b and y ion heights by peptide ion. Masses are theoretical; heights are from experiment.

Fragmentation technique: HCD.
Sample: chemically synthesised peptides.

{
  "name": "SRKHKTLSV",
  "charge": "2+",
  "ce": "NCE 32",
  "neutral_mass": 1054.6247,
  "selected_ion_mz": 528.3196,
  "mz_array": [118.086,205.118,244.140,318.202,319.198,369.722,372.235,419.250,426.264,469.780,509.294,547.345,637.389,684.404,738.437,812.499,851.521],
  "intensity_array": [200,2900,300,400,2500,1500,1600,500,10000,6099,1600,900,3899,600,900,500,1200],
  "ion": ["y1","y2","b2","y3","b5^2","b6^2","b3","y4","b7^2","b8^2","b4","y5","b5","y6","b6","y7","b7"]
}

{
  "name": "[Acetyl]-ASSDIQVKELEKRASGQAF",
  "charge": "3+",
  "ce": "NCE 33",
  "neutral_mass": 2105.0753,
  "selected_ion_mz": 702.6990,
  "mz_array": [166.086,201.087,237.123,288.119,403.146,516.230,553.801,618.323,682.370,731.904,795.934,842.947,852.476,864.469,871.452,909.989,935.487,953.505,971.005,993.511,997.021,1106.595,1235.638,1363.733,1462.801],
  "intensity_array": [10000,3201,3701,600,2100,1400,300,600,1700,1000,2200,300,3201,1500,2000,2500,2600,2100,1700,1200,3999,1400,2000,1400,500],
  "ion": ["y1","b2","y2","b3","b4","b5","y10^2","y11^2","y12^2","y13^2","y14^2","b15^2","y15^2","y8","b8","y16^2","b17^2","y17^2","b18^2","y9","y18^2","y10","y11","y12","y13"]
}

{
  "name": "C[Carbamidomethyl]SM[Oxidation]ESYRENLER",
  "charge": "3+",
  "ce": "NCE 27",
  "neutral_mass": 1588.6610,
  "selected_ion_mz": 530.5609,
  "mz_array": [175.119,248.070,304.162,395.105,408.720,417.246,465.676,490.251,524.148,533.767,587.219,598.289,611.180,660.331,671.806,715.322],
  "intensity_array": [1000,1600,200,600,900,200,200,2200,300,6499,200,7700,100,500,10000,7202],
  "ion": ["y1","b2","y2","b3","y6^2","y3","b7^2","y7^2","b4","y8^2","b9^2","y9^2","b5","y5","y10^2","y11^2"]
}

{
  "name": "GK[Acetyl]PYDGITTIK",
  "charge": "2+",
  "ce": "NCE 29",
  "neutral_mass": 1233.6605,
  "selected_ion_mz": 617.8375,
  "mz_array": [147.113,228.134,260.197,361.245,462.292,504.274,589.327,632.398,747.425,910.488,1007.541],
  "intensity_array": [200,3899,100,100,600,5898,100,800,1200,900,10000],
  "ion": ["y1","b2","y2","y3","y4","y9^2","y10^2","y6","y7","y8","y9"]
}

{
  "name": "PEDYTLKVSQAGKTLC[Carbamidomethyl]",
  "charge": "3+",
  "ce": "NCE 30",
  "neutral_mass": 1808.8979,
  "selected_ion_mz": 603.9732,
  "mz_array": [179.048,227.103,292.133,342.130,393.180,424.213,432.716,473.748,505.193,517.264,521.275,546.298,578.297,581.293,602.840,606.241,649.334,653.363,709.370,719.325,734.895,759.894,777.392,792.409,816.436,847.420,856.930,864.424,946.488,963.493,1091.588],
  "intensity_array": [10000,6787,1786,4644,714,357,357,2856,1786,714,357,1428,3928,357,1428,1786,4644,2500,1071,2856,3215,1428,1071,8569,1428,1428,5713,5356,714,2500,714],
  "ion": ["y1","b2","y2","b3","y3","b7^2","y8^2","b8^2","b4","b9^2","y4","y10^2","y5","b10^2","y11^2","b5","y6","y12^2","b13^2","b6","y13^2","b14^2","y7","y14^2","b15^2","b7","y15^2","y8","b8","y9","y10"]
}

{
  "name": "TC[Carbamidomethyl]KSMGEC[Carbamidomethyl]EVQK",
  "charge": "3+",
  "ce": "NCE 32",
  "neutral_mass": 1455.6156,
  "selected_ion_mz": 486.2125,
  "mz_array": [147.113,239.110,262.086,275.171,333.141,374.240,390.181,396.681,397.662,477.213,477.678,503.282,534.228,542.199,598.276,608.253,663.313,665.275,678.291,792.356,794.317,849.377,954.348,980.418,1067.450,1083.390,1182.459],
  "intensity_array": [10000,700,3601,3799,300,4199,600,200,800,1500,800,4399,400,1000,4600,600,9102,1600,4800,1801,1400,4800,300,1300,3401,900,200],
  "ion": ["y1","b4^2","b2","y2","b6^2","y3","b3","y6^2","b7^2","b4","b8^2","y4","y9^2","b9^2","y10^2","b5","y5","b6","y11^2","y6","b7","y7","b8","y8","y9","b9","b10"]
}

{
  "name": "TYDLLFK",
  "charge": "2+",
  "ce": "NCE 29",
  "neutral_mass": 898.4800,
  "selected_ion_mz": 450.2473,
  "mz_array": [147.113,265.118,294.181,380.145,399.723,407.265,520.349,635.376,798.440],
  "intensity_array": [1700,1000,4299,800,300,1700,2000,10000,4199],
  "ion": ["y1","b2","y2","b3","y6^2","y3","y4","y5","y6"]
}

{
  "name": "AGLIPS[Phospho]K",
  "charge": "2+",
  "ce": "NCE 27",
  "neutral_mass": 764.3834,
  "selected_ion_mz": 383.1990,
  "mz_array": [129.066,147.113,242.150,262.628,314.111,355.234,411.164,524.248,637.332,694.354],
  "intensity_array": [3401,2800,10000,200,200,600,4600,3101,500,1200],
  "ion": ["b2","y1","b3","y4^2","y2","b4","y3","y4","y5","y6"]
}

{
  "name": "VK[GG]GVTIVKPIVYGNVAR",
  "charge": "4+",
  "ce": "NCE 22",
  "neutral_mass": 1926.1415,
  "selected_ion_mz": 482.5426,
  "mz_array": [175.119,230.137,246.156,258.648,340.180,342.214,345.224,346.222,356.721,399.235,459.267,470.303,490.301,494.782,498.303,516.289,518.829,558.830,575.371,599.351,608.364,624.906,664.906,679.352,706.437,712.435,715.430,734.948,791.969,811.504,939.599,988.557],
  "intensity_array": [300,200,2100,200,2900,400,1500,200,100,100,2300,100,300,300,700,6299,200,300,6699,1000,800,10000,300,3701,800,800,200,1000,1200,1801,200,300],
  "ion": ["y1","y4^2","y2","y5^2","y6^2","b2","y3","b9^3","b6^2","b3","y4","b8^2","b13^3","y9^2","b4","y5","b9^2","y10^2","b10^2","b5","y11^2","b11^2","y12^2","y6","b12^2","b6","y13^2","b13^2","b14^2","b7","b8","y9"]
}

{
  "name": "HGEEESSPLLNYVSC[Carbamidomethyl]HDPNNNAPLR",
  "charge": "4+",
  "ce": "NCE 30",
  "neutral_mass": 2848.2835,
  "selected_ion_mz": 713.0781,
  "mz_array": [175.119,385.256,427.170,448.241,453.173,456.293,483.712,540.254,570.336,574.284,582.215,654.299,669.247,678.807,697.815,698.678,747.349,756.279,798.422,828.881,885.902,895.474,942.445,966.416,998.987,1010.501,1047.513,1079.500,1193.543,1394.623],
  "intensity_array": [2100,2800,1600,400,600,1200,400,500,700,1899,2200,600,1000,1700,4800,1200,7300,8301,500,5400,9399,10000,6401,10000,1300,2600,2000,1400,1500,1200],
  "ion": ["y1","y3","b8^2","y8^2","b4","y4","b9^2","b10^2","y5","y10^2","b5","y11^2","b6","b12^2","y12^2","y18^3","y13^2","b7","y7","y14^2","y15^2","y8","y16^2","b9","y17^2","y9","y18^2","b10","b11","y12"]
}